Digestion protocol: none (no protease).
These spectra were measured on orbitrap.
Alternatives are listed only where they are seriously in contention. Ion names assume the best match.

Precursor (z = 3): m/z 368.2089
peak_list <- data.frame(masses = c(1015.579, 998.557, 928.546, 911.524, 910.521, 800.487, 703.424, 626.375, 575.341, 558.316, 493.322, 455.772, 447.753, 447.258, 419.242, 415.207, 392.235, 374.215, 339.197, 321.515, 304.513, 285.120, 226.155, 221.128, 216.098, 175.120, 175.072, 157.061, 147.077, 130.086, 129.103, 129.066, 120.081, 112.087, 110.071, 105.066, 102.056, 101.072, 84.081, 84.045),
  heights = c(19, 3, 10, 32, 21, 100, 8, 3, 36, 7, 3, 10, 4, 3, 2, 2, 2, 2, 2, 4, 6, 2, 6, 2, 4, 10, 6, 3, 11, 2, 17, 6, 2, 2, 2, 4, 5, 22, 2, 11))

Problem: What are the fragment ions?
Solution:
ion	m/z
immonium Q-NH3	84.045
immonium K-NH3	84.081
immonium Q	101.072
immonium R-NH3	112.087
immonium F	120.081
a2	147.077
b2-H2O	157.061
b2	175.072
y1	175.120
SQ internal	216.098
PK internal	226.155
b3-H2O	285.120
y8+++	339.197
y6-NH3++	392.235
y4-NH3	558.316
y4	575.341
PKPFR internal	626.375
y6	800.487
y7-NH3	911.524
y7	928.546
y8-NH3	998.557
y8	1015.579

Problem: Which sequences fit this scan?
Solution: SSQPKPFRR
Conf.: almost certain, 99%